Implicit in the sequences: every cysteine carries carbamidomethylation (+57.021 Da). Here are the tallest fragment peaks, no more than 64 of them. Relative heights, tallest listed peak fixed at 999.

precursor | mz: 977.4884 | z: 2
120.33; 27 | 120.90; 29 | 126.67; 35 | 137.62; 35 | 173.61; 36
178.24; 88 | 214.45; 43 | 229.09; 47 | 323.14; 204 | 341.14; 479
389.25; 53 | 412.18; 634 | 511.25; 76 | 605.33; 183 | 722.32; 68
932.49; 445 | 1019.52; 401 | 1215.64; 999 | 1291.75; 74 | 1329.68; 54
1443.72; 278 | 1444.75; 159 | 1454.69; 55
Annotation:
  389.25 y3 +TIR
  605.33 y5 +TD
  932.49 y8 +PMV
  1019.52 y9 +S
  1215.64 y11 +PV
  1329.68 y12 +N
  1443.72 y13 +N
  341.14 b3 +(-17.03)-QTQ
  412.18 b4 +A
  511.25 b5 +V
  323.14 b3-H2O
  722.32 b7-NH3
  229.09 int. NN
Proposed peptide: (-17.03)-QTQAVNNPVSPMVTDTIR
Reliability: 99%
Modifications: cyclisation to pyroglutamate on the N-terminus
Theoretical neutral mass: 1952.9626 Da
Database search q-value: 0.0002
Source protein: Microtubule-associated protein Jupiter isoform X1 (LOC113499691, A0A7E5W739)
Location: 106-123
Species: Trichoplusia ni
Observed mass: 1952.962 Da
Residues the ladder does not order: Q1-Q3, P8-V9, P11-V13, T14-D15, T16-R18

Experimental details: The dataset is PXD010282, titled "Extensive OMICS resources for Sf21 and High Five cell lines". The study covers Spodoptera frugiperda and Trichoplusia ni. Sample details: strain: High Five; material: cells; extract: tryptic peptides, high pH reversed-phase prefractionated; method: MaxQuant Andromeda peak list, HCD FTMS. Proteins were digested with trypsin. Note that fragments of known charge are reported as if singly charged.